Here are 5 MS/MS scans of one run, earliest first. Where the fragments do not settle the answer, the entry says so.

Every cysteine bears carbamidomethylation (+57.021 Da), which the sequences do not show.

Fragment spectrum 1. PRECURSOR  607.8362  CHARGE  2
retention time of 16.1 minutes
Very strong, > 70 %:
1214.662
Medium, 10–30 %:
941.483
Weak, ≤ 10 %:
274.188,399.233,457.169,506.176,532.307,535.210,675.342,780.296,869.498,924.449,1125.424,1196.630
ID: RQLAATGGADVR
Chance of being right: 60%
Peak assignments:
m/z 274.188: y(2)
m/z 675.342: y(7)
m/z 941.483: b(10)
m/z 924.449: b(10)-17
m/z 1214.662: precursor

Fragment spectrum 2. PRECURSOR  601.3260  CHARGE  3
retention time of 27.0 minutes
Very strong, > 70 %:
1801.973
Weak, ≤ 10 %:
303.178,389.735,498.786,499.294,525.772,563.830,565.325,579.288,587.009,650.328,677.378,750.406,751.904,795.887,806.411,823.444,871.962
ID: RRPATLTAEGVAFEQR
Chance of being right: 90%
Modified residues: none; Calculated monoisotopic mass: 1800.9595 Da; Share of listed intensity explained: 92%; Protein's organism: Caulobacter vibrioides; Residues the ladder does not order: R2-E9, G10-V11, F13-E14, Q15-R16
Peak assignments:
m/z 303.178: y(2)
m/z 579.288: y(4)
m/z 650.328: y(5)
m/z 806.411: y(7)
m/z 823.444: y(15)^2+
m/z 498.786: b(9)^2+
m/z 750.406: b(14)^2+
m/z 565.325: b(5)-17
m/z 389.735: b(7)-18^2+
m/z 677.378: b(13)-17^2+
m/z 1801.973: precursor

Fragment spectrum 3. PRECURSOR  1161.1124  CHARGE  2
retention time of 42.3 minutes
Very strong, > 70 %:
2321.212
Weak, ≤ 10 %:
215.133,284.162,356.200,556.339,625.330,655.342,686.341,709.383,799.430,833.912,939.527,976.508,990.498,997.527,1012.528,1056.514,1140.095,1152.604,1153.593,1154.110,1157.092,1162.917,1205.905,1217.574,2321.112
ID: TLSAPNALAVVDLPCLPNHYR
Chance of being right: 90%
Modified residues: only the fixed ones; Calculated monoisotopic mass: 2320.1998 Da; Share of listed intensity explained: 79%; Protein's organism: Caulobacter vibrioides; Residues the ladder does not order: T1-A7, L8-D12, P14-C15, P17-R21
Peak assignments:
m/z 686.341: y(5)
m/z 799.430: y(6)
m/z 1056.514: y(8)
m/z 655.342: b(7)
m/z 1152.604: b(12)
m/z 284.162: b(3)-18
m/z 2321.212: precursor

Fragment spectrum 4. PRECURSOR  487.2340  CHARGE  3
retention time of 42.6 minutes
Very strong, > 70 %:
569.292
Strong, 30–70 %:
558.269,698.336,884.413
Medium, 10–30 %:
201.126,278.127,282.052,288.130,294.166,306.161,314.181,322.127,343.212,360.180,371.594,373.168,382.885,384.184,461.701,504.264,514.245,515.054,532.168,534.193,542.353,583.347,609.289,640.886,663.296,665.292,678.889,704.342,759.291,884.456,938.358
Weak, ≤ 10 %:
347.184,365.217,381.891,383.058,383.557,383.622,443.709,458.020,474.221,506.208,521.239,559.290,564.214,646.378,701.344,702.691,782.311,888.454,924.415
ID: EIFWWEWAHR
Chance of being right: 90%
Modified residues: none; Calculated monoisotopic mass: 1458.6833 Da; Share of listed intensity explained: 32%; Protein's organism: Caulobacter vibrioides; Residues the ladder does not order: E1-I2, F3-W4, W7-R10
Peak assignments:
m/z 569.292: y(4)
m/z 698.336: y(5)
m/z 884.413: y(6)
m/z 609.289: y(8)^2+
m/z 294.166: y(2)-18
m/z 558.269: b(4)-18

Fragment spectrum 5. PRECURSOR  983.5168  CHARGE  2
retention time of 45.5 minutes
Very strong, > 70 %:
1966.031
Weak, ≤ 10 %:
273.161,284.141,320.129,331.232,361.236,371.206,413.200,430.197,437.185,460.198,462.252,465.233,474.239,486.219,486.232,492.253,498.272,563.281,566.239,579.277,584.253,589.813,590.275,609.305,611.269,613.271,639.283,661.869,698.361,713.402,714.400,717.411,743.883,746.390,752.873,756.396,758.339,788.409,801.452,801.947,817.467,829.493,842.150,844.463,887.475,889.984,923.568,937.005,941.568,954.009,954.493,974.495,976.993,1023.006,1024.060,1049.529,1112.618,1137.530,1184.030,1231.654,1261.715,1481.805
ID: RVDDFILYGVAAADEAIK
Chance of being right: 90%
Modified residues: none; Calculated monoisotopic mass: 1965.0207 Da; Share of listed intensity explained: 58%; Protein's organism: Caulobacter vibrioides; Residues the ladder does not order: R1-D3, F5-I6, L7-G9, A11-E15, A16-K18
Peak assignments:
m/z 331.232: y(3)
m/z 788.409: y(8)
m/z 887.475: y(9)
m/z 371.206: b(3)
m/z 486.232: b(4)
m/z 746.390: b(6)
m/z 589.813: b(10)^2+
m/z 1231.654: b(11)-18
m/z 974.495: precursor-18^2+
m/z 1966.031: precursor

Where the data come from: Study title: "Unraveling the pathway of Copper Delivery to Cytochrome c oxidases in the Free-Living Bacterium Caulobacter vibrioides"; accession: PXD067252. This one is from Caulobacter vibrioides NA1000. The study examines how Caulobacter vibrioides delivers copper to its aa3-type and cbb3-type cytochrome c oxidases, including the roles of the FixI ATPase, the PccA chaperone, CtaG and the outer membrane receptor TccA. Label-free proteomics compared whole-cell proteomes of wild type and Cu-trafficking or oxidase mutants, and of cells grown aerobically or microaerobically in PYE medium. Experimental condition: strain: NA1000; material: whole cells. Digestion protease: trypsin. Acquisition instrument: timsTOF Pro.